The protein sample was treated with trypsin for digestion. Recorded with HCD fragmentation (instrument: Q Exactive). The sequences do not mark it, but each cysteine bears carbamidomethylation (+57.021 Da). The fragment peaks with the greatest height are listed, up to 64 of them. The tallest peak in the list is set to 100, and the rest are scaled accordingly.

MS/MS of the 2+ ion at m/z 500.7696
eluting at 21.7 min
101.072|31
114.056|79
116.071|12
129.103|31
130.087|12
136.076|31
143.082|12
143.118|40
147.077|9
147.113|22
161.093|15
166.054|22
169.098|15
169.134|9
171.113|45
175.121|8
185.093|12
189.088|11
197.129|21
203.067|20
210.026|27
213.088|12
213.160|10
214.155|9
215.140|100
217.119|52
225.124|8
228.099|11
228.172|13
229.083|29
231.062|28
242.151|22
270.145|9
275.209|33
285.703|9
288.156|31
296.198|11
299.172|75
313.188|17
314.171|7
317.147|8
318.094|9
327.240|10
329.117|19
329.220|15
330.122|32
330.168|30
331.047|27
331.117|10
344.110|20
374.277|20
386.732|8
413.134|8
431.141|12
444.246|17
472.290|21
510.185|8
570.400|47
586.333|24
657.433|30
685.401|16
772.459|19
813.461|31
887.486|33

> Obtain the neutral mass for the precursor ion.
By the relation M = (m/z − 1.00728) × 2, M is 999.525 Da.

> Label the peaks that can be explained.
  114.056 b1
  129.103 y1-H2O
  130.087 y1-NH3
  147.113 y1
  229.083 b2
  275.209 y2
  285.703 y5++
  296.198 int(PVV)
  318.094 int(DDS)
  327.240 int(VVK)
  329.220 y6++
  344.110 b3
  374.277 y3
  386.732 y7++
  413.134 b4-H2O
  431.141 b4
  444.246 y8++
  510.185 b5-H2O
  570.400 y5
  657.433 y6
  772.459 y7
  887.486 y8

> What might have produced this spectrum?
(+42.01)-ADDSPVVKK
Estimated probability: 0.99